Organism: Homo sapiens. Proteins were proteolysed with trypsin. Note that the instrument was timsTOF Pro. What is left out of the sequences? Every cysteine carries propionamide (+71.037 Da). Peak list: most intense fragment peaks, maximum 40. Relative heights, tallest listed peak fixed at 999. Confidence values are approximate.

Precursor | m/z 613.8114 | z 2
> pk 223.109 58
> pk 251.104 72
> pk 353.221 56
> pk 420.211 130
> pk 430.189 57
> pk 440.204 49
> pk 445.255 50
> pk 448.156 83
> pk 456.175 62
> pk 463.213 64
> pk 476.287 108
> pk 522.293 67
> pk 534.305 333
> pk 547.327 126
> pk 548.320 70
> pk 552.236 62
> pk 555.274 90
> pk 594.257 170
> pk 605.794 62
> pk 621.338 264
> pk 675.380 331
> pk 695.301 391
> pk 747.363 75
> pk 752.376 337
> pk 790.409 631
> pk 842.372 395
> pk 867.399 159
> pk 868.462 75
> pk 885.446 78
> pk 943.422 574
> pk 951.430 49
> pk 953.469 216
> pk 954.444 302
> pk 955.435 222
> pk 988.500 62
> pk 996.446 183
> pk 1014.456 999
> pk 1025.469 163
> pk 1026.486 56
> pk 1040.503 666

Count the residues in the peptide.
11 residues.

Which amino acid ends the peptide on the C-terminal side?
Lysine, K.

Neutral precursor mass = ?
Neutral mass: 1225.608 Da; formula: (m/z − 1.00728) × 2.

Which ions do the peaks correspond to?
420.211: y4 | 594.257: y5 | 695.301: y6 | 842.372: y7 | 943.422: y8 | 1014.456: y9 | 463.213: y8-H2O++ | 996.446: y9-H2O | 555.274: y10-H2O++

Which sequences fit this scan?
1. VIATFTCSGEK - almost certain
Apparently also in the isolation window: EAASDMSPYVR, charge 2, m/z 613.28; its peaks: 534.305: y4 | 621.338: y5 | 752.376: y6 | 867.399: y7 | 954.444: y8 | 1025.469: y9